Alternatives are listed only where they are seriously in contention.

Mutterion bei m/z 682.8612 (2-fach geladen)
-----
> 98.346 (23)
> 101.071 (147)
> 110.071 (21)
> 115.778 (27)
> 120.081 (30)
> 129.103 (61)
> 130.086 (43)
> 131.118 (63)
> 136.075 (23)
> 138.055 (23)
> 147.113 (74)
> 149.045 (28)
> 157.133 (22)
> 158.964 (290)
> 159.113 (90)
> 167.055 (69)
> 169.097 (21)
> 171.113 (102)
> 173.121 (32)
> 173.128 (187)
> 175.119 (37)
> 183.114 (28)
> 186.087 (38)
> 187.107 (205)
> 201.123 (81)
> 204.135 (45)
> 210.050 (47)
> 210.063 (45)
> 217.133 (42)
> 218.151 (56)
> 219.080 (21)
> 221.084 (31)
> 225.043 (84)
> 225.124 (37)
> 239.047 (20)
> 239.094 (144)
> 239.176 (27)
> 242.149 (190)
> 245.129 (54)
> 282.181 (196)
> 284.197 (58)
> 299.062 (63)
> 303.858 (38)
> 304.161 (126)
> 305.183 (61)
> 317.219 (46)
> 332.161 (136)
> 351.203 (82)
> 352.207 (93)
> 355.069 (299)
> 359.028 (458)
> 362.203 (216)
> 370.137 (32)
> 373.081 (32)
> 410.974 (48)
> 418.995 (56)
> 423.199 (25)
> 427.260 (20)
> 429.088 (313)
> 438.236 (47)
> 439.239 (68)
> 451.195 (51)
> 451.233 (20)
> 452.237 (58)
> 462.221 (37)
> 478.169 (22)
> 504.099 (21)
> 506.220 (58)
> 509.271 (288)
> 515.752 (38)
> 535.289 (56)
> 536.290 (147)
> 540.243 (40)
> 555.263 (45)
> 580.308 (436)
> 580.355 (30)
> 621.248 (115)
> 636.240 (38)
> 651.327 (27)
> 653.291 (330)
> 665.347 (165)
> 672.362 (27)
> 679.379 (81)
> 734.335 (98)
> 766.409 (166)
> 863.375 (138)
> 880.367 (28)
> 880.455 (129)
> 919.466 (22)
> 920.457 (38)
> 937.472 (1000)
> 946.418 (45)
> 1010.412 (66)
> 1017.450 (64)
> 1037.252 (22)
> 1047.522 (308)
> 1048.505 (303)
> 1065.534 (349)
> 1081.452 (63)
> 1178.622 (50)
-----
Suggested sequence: VSIQGNSVAFGSAK (very high, 99%)
Monoisotopic mass: 1363.7096 Da
Cleavages seen: 12 of 13
Taxon: Nitrososphaera viennensis
Observed mass: 1363.708 Da
Peak annotations: 101.071 immonium Q, 120.081 immonium F, 129.103 y1-H2O, 130.086 y1-NH3, 147.113 y1, 159.113 a2, 169.097 b2-H2O, 171.113 int(VA), 186.087 int(QG), 187.107 b2, 201.123 y2-NH3, 218.151 y2, 242.149 int(IQ), 282.181 b3-H2O, 305.183 y3, 362.203 y4, 509.271 y5, 580.308 y6, 679.379 y7, 766.409 y8, 880.455 y9, 919.466 y10-H2O, 937.472 y10, 1047.522 y11-H2O, 1048.505 y11-NH3, 1065.534 y11, 1178.622 y12

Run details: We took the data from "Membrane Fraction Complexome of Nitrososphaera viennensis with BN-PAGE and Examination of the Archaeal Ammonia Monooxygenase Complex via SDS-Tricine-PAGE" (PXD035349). The sample analysed here came from Nitrososphaera viennensis EN76. Recorded for this sample: strain: EN76; material: membrane fraction; medium: freshwater medium with ammonium chloride and pyruvate; setting: continuous bioreactor culture; extract: n-dodecyl-beta-D-maltoside solubilised membrane proteins, gel bands. Protein cleavage by trypsin. The instrument in this experiment was Q Exactive HF. Fragment m/z values are singly charged equivalents where a charge could be assigned, and as recorded otherwise.